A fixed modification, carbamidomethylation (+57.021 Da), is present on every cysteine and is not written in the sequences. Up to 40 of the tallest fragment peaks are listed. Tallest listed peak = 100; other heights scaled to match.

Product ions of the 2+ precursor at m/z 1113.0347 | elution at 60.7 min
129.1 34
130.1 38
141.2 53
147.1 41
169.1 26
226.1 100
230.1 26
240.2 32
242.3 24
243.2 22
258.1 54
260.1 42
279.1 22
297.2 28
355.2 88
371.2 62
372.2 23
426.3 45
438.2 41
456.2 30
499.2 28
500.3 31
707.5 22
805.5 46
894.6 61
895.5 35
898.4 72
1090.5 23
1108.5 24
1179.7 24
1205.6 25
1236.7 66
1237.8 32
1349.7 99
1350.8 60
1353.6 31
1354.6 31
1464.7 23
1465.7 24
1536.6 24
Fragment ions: 129.1 (y1-H2O); 130.1 (y1-NH3); 141.2 (a2); 147.1 (y1); 169.1 (b2); 242.3 (y2-H2O); 260.1 (y2); 279.1 (b3-H2O); 297.2 (b3); 426.3 (b4); 499.2 (a5); 500.3 (y4-NH3); 1179.7 (y10); 1236.7 (y11); 1237.8 (y11 isotope); 1349.7 (y12); 1350.8 (y12 isotope); 1353.6 (b13); 1354.6 (b13 isotope); 1464.7 (y13); 1465.7 (y13 isotope)
Rank 1: APQETYADIGGLDNQIQEIK + a sodium ion in place of a proton (+21.982 Da) (site open)
Confidence in the match: very likely
Other contenders: -
Protein match: 26S proteasome regulatory subunit 4 (PSMC1, P62191)
Observed mass: 2224.055 Da

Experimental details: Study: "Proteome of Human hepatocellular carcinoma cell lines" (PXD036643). Sampled organism(s): Homo sapiens. Proteomic profiling of nine commonly used hepatocellular carcinoma cell lines, with each cell line's digest fractionated by high-pH reversed-phase chromatography into six fractions and analysed by data-dependent LC-MS/MS. The aim is a proteome overview of the cell lines and a spectral library for DIA quantification. The runs here are the six fractions of one replicate of the HCCLM3 cell line. Cells lysed in T-PER with sonication, FASP trypsin digestion, high-pH reversed-phase tip fractionation into six fractions; nanoLC C18 80-min gradient on Orbitrap Fusion Lumos, DDA with HCD and ion-trap MS2. Sample conditions: run type: fraction series; strain: HCCLM3; material: cultured cells; health: hepatocellular carcinoma; medium: DMEM with 10% fetal bovine serum; extract: whole-cell lysate tryptic peptides, high-pH reversed-phase fractionated; fraction: 3. Proteolysis: trypsin. The fragmentation method was HCD. MS2 resolution: low (0.5 m/z tolerance).